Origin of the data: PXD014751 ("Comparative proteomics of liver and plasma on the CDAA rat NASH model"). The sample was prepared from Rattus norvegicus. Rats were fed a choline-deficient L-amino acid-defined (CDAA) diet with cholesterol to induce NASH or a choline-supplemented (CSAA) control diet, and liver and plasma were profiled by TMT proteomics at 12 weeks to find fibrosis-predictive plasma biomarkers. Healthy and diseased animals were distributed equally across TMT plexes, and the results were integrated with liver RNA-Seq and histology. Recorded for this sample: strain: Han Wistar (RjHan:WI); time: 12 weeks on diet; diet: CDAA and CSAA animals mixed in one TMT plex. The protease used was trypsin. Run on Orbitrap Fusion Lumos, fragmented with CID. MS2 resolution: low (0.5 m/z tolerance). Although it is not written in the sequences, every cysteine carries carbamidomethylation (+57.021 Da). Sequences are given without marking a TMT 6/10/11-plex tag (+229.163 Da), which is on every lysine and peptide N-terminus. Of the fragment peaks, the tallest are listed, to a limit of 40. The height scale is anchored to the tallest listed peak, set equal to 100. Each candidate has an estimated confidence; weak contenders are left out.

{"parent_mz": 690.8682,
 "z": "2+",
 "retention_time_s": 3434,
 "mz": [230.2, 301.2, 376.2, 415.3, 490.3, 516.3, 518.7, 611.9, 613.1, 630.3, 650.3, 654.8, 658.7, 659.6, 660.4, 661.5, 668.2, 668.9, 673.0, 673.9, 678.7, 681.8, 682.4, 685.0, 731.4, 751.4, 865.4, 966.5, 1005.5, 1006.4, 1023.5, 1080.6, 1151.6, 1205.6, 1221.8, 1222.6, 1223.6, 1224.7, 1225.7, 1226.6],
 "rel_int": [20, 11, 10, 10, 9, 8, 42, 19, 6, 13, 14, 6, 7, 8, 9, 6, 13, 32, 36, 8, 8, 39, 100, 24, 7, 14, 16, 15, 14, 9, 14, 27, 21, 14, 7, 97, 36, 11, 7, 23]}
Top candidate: ANTNTCNK
Match probability: 99%
Molecular formula: C50[13C]8H99N15[15N]2O19S
Cleavages seen: 7 of 7
Measured neutral mass: 1379.722 Da
Specificity: one end was not made by the enzyme
Assigned peaks: 301.2 b(1)+, 376.2 y(1)+, 415.3 b(2)+, 490.3 y(2)+, 516.3 b(3)+, 630.3 b(4)+, 650.3 y(3)+, 681.8 precursor-H2O++, 731.4 b(5)+, 751.4 y(4)+, 865.4 y(5)+, 966.5 y(6)+, 1005.5 b(7)+, 1006.4 b(7)+ isotope, 1080.6 y(7)+